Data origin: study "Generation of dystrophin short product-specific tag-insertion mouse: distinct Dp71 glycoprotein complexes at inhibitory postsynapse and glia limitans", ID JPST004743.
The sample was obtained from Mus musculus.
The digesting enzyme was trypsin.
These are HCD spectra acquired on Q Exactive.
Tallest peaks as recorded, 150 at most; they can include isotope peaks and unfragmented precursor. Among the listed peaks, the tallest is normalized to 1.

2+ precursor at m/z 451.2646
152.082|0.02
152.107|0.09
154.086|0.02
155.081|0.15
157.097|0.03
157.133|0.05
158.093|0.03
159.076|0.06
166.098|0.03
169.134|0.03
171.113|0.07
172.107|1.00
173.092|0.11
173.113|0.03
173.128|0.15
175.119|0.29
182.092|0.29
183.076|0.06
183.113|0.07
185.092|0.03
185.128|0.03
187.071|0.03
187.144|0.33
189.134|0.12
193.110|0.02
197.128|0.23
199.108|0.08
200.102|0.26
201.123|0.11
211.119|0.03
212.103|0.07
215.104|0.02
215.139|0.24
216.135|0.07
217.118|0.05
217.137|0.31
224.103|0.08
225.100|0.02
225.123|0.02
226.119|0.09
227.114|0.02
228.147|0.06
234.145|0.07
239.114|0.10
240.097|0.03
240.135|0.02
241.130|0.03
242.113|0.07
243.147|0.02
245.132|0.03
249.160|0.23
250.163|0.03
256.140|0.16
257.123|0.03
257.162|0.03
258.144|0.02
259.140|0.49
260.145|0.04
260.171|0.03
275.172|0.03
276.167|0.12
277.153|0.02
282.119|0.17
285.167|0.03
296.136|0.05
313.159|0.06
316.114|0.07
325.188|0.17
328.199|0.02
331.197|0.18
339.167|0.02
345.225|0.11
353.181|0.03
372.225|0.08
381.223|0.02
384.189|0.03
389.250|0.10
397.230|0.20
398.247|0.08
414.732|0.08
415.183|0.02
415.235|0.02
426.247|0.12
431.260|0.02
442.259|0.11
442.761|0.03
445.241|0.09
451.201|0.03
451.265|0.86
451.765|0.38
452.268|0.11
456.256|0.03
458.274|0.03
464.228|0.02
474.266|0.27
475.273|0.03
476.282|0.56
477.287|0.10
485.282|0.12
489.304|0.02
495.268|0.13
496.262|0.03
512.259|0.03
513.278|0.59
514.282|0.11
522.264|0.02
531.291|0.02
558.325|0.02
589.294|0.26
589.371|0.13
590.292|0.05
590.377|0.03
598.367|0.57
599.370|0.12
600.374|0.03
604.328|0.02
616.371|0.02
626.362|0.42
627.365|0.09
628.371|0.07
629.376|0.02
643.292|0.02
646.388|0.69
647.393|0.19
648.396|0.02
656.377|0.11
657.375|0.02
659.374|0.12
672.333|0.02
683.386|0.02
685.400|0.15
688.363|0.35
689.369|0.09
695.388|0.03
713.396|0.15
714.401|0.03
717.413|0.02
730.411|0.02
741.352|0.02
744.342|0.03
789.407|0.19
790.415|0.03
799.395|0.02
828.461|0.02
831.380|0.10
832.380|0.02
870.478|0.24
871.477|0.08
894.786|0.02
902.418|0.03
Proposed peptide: (fo)-ARGLSLTR
P(correct): 90%
Calculated mass: 900.5141 Da; Share of listed intensity explained: 44%; Bonds covered: 6 of 7; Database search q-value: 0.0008; Taxon: Mus musculus; Order taken from the database: A1-R2
Assignments: y1-NH3 (158.093), y1 (175.119), a2 (228.147), b2-NH3 (239.114), internal-GLS-H2O (240.135), b2 (256.140), internal-GLS (258.144), y2-NH3 (259.140), y2-NH3 M+1 (260.145), y2 (276.167), a3 (285.167), b3-NH3 (296.136), b3 (313.159), y3-NH3 (372.225), y3 (389.250), b4 (426.247), precursor-H2O++ (442.259), precursor-H2O++ M+1 (442.761), precursor++ (451.265), precursor++ M+1 (451.765), precursor++ M+2 (452.268), y4-H2O (458.274), y4 (476.282), y4 M+1 (477.287), a5 (485.282), b5-H2O (495.268), b5 (513.278), b5 M+1 (514.282), y5 (589.371), y5 M+1 (590.377), a6 (598.367), a6 M+1 (599.370), a6 M+2 (600.374), b6 (626.362), b6 M+1 (627.365), b6 M+2 (628.371), b6 M+3 (629.376), y6 (646.388), y6 M+1 (647.393), y6 M+2 (648.396)